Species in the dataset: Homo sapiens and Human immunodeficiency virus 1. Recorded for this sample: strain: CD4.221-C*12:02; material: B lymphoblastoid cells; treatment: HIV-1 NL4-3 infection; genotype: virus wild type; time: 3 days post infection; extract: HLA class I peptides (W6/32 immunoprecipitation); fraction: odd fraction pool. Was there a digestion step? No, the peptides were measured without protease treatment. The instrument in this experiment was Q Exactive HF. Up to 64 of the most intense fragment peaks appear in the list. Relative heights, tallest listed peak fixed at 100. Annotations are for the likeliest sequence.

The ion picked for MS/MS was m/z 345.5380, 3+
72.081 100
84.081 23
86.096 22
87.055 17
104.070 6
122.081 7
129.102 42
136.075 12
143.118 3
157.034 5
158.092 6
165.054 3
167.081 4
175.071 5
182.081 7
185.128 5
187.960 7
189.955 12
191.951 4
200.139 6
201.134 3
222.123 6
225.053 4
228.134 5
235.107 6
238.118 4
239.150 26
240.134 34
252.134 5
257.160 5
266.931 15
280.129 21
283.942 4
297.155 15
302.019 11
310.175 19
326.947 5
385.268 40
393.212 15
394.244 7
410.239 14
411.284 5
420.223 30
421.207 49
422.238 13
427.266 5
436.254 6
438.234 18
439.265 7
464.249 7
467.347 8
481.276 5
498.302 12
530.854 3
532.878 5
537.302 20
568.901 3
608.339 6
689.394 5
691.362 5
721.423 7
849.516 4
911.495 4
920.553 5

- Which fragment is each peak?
  - y1 +Y, 182.081
- y2 +K, 310.175
- y3 +Q, 438.234
- y4 +V, 537.302
- y5 +A, 608.339
- y6 +L, 721.423
- y7 +K, 849.516
- y8 +A, 920.553
- b4, 427.266
- b5 +A, 498.302
- y3-H2O, 420.223
- y3-NH3, 421.207
- b3-NH3, 297.155
- b4-NH3, 410.239
- b5-NH3, 481.276
- a1, 87.055
- a2, 158.092
- internal LA, 185.128
- internal AK, 200.139
- internal VQ, 228.134
- internal QK, 257.160
- imm(V), 72.081
- imm(K-NH3), 84.081
- imm(L/I), 86.096
- imm(Y), 136.075

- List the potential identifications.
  {"NAKLAVQKY": "confident"}

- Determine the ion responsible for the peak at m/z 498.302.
  m/z 498.302 is labelled b5, which refers to the first 5 residues (NAKLA), charge 1+.